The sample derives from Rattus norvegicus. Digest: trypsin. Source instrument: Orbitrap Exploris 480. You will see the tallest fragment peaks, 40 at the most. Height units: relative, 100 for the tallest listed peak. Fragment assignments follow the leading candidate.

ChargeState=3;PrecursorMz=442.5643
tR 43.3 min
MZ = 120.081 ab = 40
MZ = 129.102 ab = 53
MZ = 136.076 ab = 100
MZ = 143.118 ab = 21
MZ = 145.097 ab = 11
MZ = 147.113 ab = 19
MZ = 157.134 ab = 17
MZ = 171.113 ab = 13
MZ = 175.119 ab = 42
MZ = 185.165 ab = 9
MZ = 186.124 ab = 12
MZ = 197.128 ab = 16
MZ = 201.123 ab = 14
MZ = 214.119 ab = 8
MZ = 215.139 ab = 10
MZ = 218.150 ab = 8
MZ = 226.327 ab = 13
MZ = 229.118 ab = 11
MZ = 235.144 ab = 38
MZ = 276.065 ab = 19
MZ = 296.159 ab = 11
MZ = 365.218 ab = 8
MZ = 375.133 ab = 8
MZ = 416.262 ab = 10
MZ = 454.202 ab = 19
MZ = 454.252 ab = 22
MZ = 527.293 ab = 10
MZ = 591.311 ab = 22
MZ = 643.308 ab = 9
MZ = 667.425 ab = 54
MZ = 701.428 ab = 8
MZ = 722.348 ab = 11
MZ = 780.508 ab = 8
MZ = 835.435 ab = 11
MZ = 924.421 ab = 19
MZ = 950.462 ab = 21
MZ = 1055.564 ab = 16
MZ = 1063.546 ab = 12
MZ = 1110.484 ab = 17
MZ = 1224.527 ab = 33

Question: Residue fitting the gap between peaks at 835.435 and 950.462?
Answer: The two peaks differ by 115.027; this matches aspartate (D), residue mass 115.027.

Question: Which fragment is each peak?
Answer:
136.08 imm Y
175.12 y1
235.14 a2
296.16 y5^2
454.25 y4
591.31 y5
722.35 y6
835.44 y7
950.46 y8
1063.55 y9

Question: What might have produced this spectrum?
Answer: YVIDLMHHAAR
Confidence in the match: 0.99

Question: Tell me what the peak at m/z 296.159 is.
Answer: The ion y5^2 gives the peak at m/z 296.159; it corresponds to the last 5 residues (HHAAR), charge 2+.

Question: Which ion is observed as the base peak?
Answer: m/z 136.076 is imm Y: the immonium ion of tyrosine.

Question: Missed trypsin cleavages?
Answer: Count: 0.

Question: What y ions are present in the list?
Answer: y1, y4, y5, y6, y7, y8 and y9.